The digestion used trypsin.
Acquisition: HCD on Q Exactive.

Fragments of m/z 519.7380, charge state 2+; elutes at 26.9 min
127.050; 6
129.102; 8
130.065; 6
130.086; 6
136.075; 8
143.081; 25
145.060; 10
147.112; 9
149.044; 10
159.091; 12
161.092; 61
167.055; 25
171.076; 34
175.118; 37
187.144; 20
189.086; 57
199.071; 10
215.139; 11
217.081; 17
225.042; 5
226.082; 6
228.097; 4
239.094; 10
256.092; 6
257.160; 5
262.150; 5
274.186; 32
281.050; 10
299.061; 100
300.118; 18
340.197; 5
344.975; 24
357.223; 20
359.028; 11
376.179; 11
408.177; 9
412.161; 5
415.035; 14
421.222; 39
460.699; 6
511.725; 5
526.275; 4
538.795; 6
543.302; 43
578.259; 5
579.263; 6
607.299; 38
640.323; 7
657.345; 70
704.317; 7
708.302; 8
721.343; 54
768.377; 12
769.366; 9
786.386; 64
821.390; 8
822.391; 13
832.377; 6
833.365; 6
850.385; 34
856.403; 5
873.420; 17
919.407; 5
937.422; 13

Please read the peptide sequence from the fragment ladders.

Given a precursor m/z of 519.7380 and a charge of 2+, the neutral mass equals 1037.461 Da.

y-ion ladder, read starting at the C-terminus, from H2O plus a proton (19.018):
y1 175.118: +156.100 = R
y2 274.186: +99.068 = V
y3 421.222: +147.036 = M(+15.99)
y4 607.299: +186.077 = W
y5 721.343: +114.044 = N
y6 850.385: +129.042 = E
y7 937.422: +87.037 = S
Delta (MH+ - last y): 101.05 = T

The matching sequence is TSENWM(+15.99)VR, which has a calculated mass of 1037.460 Da.

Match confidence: 99%
Fragment ions: 175.118 y1, 274.186 y2, 421.222 y3, 607.299 y4, 721.343 y5, 850.385 y6, 937.422 y7, 189.086 b2, 257.160 y2-17, 357.223 y3-64, 543.302 y4-64, 657.345 y5-64, 704.317 y5-17, 786.386 y6-64, 832.377 y6-18, 833.365 y6-17, 873.420 y7-64, 919.407 y7-18, 460.699 y7-17^2, 171.076 b2-18, 300.118 b3-18, 161.092 a2, 159.091 W immonium